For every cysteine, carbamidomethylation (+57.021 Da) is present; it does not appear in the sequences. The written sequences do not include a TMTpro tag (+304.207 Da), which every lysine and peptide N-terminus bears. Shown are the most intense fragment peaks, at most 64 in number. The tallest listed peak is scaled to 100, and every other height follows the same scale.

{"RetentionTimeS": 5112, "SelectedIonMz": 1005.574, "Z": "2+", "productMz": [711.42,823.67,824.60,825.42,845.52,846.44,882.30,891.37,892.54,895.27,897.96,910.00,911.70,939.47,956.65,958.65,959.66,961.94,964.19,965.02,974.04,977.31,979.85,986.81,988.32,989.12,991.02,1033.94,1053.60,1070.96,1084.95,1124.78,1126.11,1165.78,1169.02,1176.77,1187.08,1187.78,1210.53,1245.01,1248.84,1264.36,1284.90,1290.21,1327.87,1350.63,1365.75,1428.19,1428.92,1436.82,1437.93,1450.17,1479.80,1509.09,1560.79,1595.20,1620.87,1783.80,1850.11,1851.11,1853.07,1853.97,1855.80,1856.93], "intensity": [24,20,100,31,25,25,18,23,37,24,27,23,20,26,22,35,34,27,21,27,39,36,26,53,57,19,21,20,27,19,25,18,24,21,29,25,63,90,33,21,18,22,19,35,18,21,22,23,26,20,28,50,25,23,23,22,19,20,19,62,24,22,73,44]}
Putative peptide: NLNQALLDLHALGSAR (probable, 90%)
Modifications: only the fixed ones | Formula: C81[13C]7H149N25[15N]2O26 | Theoretical neutral mass: 2009.1343 Da | Share of listed intensity explained: 17% | Bond coverage: 7 of 15 | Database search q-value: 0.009 | Order taken from the database: N1-A5, A11-L12, G13-R16
Fragment matches: {"y7": 711.42, "y8": 824.60, "y8 isotope": 825.42, "b5": 845.52, "y9": 939.47, "b6": 958.65, "b7-H2O": 1053.60, "y11": 1165.78, "b10": 1436.82, "b12": 1620.87}

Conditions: The analysed material came from Mus musculus. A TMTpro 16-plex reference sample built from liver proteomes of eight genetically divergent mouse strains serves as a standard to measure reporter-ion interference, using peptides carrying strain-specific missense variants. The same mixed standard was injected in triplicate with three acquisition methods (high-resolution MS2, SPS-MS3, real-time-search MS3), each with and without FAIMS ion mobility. Conditions of this sample: material: liver; mixed channels: liver from 8 mouse strains (129S1/SvImJ, A/J, C57BL/6J, CAST/EiJ, NOD/ShiLtJ, NZO/HlLtJ, PWK/PhJ, WSB/EiJ). Protease: trypsin. Acquisition: CID on Orbitrap Eclipse. The fragment scans are low resolution (about ±0.5 m/z).